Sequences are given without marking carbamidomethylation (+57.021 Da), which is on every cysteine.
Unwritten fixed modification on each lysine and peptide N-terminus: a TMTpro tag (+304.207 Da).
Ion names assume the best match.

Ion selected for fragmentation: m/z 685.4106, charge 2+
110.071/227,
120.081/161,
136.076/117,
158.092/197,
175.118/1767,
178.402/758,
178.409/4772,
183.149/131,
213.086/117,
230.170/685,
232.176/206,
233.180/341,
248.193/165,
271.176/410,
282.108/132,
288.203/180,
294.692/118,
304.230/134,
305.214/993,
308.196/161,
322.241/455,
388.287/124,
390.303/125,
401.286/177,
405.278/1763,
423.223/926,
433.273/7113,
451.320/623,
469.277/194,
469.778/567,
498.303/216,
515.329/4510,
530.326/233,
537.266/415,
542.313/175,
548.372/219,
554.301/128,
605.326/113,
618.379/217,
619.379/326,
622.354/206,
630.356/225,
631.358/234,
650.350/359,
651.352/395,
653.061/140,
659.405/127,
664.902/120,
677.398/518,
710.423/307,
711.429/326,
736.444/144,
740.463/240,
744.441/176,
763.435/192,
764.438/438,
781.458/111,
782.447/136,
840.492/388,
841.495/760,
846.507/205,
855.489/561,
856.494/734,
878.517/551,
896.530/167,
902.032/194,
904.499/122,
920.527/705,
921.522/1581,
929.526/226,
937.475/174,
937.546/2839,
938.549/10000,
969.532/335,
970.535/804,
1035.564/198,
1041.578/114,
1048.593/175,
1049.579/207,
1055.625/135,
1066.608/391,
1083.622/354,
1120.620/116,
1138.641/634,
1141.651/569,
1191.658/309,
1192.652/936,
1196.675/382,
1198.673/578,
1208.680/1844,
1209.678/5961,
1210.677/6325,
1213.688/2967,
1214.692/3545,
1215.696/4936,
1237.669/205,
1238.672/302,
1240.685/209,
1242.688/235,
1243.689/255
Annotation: y1 (175.118) | y2 (288.203) | y3 (401.286) | y4 (515.329) | y5 (630.356) | y7 (840.492) | y8 (937.546) | y8 2+ (469.277) | b1 (433.273) | b2 (530.326) | b4 (740.463) | b5 (855.489) | b6 (969.532) | y1-NH3 (158.092) | y2-NH3 (271.176) | y4-NH3 (498.303) | y8-NH3 (920.527) | a1 (405.278) | internal PPI (308.196) | internal PPID (423.223) | internal PPIDN (537.266) | internal PPIDNI (650.350) | intact tag (305.214)
Plausible peptides: {"QPPIDNIIR": 0.99}
Modifications: only the fixed ones; Elemental formula: C55[13C]7H105N15[15N]2O17; Calculated monoisotopic mass: 1368.8050 Da; Mass error: +1.2 ppm; Share of listed intensity explained: 29%; Bond coverage: 7 of 8; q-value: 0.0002; Protein match: Importin subunit alpha-1 (KPNA2, P52292); Species: Homo sapiens; Precursor neutral mass: 1368.807 Da; Order not fixed by the main ion series: P3-I4

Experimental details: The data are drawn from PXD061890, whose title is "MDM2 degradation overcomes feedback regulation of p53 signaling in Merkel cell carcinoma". The sample derives from Homo sapiens. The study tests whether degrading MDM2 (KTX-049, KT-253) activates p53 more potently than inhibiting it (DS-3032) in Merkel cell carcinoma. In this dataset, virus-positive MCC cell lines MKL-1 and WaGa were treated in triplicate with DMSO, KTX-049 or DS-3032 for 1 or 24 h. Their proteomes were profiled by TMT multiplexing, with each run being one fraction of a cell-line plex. For digestion, trypsin was used. Mass spectrometer: Orbitrap Fusion Lumos. Fragmentation method: HCD.